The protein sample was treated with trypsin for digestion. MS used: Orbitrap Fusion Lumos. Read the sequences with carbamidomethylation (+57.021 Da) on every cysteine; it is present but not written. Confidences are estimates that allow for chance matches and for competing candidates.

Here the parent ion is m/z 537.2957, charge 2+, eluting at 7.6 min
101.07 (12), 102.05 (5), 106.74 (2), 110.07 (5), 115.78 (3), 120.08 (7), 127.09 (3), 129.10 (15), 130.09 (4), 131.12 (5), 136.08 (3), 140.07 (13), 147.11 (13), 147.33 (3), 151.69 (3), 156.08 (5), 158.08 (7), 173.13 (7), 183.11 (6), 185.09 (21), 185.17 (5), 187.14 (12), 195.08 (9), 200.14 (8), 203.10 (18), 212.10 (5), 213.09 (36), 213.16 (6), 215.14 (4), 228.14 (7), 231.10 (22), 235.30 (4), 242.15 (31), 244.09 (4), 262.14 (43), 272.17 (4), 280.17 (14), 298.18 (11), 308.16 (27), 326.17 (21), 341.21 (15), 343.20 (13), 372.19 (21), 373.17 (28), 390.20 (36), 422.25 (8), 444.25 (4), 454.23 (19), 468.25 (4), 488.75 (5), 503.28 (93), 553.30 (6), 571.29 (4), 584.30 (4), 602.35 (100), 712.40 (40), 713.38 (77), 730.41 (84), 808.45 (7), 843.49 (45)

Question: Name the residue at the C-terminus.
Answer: Lysine (K).

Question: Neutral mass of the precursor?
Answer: That works out to 1072.577 Da: (m/z − 1.00728) × 2.

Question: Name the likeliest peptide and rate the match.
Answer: ETIQVLQDK
Probability correct: 99%

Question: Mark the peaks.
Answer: y5 at 602.35, y4 at 503.28, y6 at 730.41, y6-17 at 713.38, y7 at 843.49, y2 at 262.14, y6-18 at 712.40, y3 at 390.20, b2-18 at 213.09, internal-IQ at 242.15, y3-17 at 373.17, b2 at 231.10, b3-18 at 326.17, y3-18 at 372.19, b4-18 at 454.23, a2 at 203.10, internal-IQV at 341.21, y1-18 at 129.10, internal-TIQ at 343.20, y1 at 147.11, imm(Q) at 101.07, internal-TI-28 at 187.14, y7(2+) at 422.25, internal-VL at 213.16, internal-VL-28 at 185.17, a1 at 102.05, internal-QD at 244.09, internal-TI at 215.14, y1-17 at 130.09